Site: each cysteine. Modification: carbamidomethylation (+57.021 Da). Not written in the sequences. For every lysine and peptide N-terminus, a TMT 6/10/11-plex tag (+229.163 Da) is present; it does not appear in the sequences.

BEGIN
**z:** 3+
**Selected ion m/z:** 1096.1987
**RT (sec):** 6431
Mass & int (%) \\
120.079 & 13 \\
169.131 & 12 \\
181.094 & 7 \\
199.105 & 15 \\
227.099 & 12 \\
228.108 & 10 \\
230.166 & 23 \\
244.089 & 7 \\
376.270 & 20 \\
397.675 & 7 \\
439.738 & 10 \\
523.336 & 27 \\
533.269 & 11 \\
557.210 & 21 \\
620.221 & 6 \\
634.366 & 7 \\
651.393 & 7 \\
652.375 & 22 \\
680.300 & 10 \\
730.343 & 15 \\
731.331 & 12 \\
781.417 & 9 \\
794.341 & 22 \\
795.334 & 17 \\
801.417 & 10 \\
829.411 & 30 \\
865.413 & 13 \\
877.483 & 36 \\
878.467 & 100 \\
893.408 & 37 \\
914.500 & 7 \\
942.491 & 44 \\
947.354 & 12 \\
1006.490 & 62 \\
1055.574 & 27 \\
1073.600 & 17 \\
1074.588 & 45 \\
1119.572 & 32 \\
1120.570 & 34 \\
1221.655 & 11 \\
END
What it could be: {"SSEM(+15.99)NVLIPTEGGDFNEFPVPEQ(+0.98)FK": "confident"}
Formula: C142[13C]8H226N30[15N]2O48S
Theoretical neutral mass: 3285.6157 Da
Precursor error: -12.6 ppm
Share of listed intensity explained: 82%
Cleavages seen: 13 of 24
Source protein: Adenylyl cyclase-associated protein 1 (Cap1, P40124)
Residues: 433-457
Protein's organism: Mus musculus
Observed mass: 3285.574 Da
Order not fixed by the main ion series: S1-E3, P9-E17, P19-V20
Peak assignments: 376.270 y_1; 523.336 y_2; 652.375 y_3; 781.417 y_4; 878.467 y_5; 439.738 y_5++; 1074.588 y_7; 1221.655 y_8; 533.269 b_3; 680.300 b_4; 794.341 b_5; 893.408 b_6; 1006.490 b_7; 1119.572 b_8; 634.366 y_3-H2O; 730.343 b_5-CH4SO; 829.411 b_6-CH4SO; 942.491 b_7-CH4SO; 1055.574 b_8-CH4SO; 865.413 a_6; 181.094 internal PT-H2O; 199.105 internal PT; 227.099 internal PE; 244.089 internal NE; 557.210 internal PTEGGD; 120.079 F immonium; 230.166 tag ion; 1120.570 b_8 13C

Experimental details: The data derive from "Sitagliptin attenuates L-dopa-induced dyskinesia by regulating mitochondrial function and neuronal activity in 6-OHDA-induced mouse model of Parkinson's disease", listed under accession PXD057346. The sample is from Mus musculus. Experimental condition: run type: fraction series; material: striatum; mixed conditions: vehicle + L-dopa and sitagliptin + L-dopa; fraction: fraction 11. Digestion protease: trypsin. For these measurements the instrument was Orbitrap Exploris 240 and fragmentation was done by HCD.